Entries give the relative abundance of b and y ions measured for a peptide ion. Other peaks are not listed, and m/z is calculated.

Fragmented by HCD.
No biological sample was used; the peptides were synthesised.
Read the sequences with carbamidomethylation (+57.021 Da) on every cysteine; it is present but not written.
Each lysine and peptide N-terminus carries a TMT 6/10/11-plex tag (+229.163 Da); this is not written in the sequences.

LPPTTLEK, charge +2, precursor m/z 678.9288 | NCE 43
343.25	100	b1
376.28	57	y1
440.31	8	b2
459.28	13	y6++
505.32	47	y2
507.81	29	y7++
618.40	26	y3
638.41	2	b4
719.45	31	y4
739.46	2	b5
820.50	21	y5
917.55	31	y6
1014.60	44	y7

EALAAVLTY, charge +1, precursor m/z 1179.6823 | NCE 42
182.08	1	y1
283.13	1	y2
359.21	63	b1
430.25	93	b2
543.33	88	b3
614.37	100	b4
685.41	46	b5
784.48	6	b6

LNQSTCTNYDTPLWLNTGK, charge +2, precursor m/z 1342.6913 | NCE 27
343.25	17	b1
376.28	23	y1
433.30	38	y2
457.30	13	b2
534.34	32	y3
585.36	22	b3
648.39	64	y4
672.39	15	b4
761.47	47	y5
773.44	17	b5
933.47	11	b6
947.55	40	y6
1034.51	15	b7
1148.56	12	b8
1157.69	63	y8
1171.57	6	y18++
1258.74	100	y9
1311.62	21	b9
1373.76	13	y10
1426.65	74	b10
1527.69	23	b11
1536.83	6	y11
1737.83	7	b13